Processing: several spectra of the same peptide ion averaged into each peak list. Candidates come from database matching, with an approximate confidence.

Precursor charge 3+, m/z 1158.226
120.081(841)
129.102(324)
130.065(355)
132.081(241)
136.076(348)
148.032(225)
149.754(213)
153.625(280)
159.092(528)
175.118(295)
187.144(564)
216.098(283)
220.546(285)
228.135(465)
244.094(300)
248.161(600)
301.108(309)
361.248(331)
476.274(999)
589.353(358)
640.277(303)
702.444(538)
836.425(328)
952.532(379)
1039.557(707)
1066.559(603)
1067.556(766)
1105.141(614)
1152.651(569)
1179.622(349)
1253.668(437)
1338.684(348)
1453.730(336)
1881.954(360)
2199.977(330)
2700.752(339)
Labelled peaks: 248.161: y(2) +TK, 361.248: y(3) +I, 476.274: y(4) +D, 589.353: y(5) +I, 702.444: y(6) +L, 952.532: y(8) +SY, 1039.557: y(9) +S, 1152.651: y(10) +L, 1338.684: y(12) +GE, 1453.730: y(13) +N[+0.9840], 228.135: b(3) +GGL, 129.102: y(1)-H2O, 120.081: imm. F, 136.076: imm. Y, 159.092: imm. W
Putative peptide: GGLNLTN[+0.9840]EELAQTFTEWNN[+0.9840]GELSSYLIDITK, long shot; else GGLN[+0.9840]LTNEELAQTFTEWNN[+0.9840]GELSSYLIDITK, long shot; else GGLNLTNEELAQTFTEWN[+0.9840]N[+0.9840]GELSSYLIDITK, long shot
Protein match: 6-phosphogluconate dehydrogenase, decarboxylating (gnd, P00350)
Location: 206-236
Taxon: Escherichia coli

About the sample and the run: organism=Escherichia coli. How were the ions fragmented? By HCD.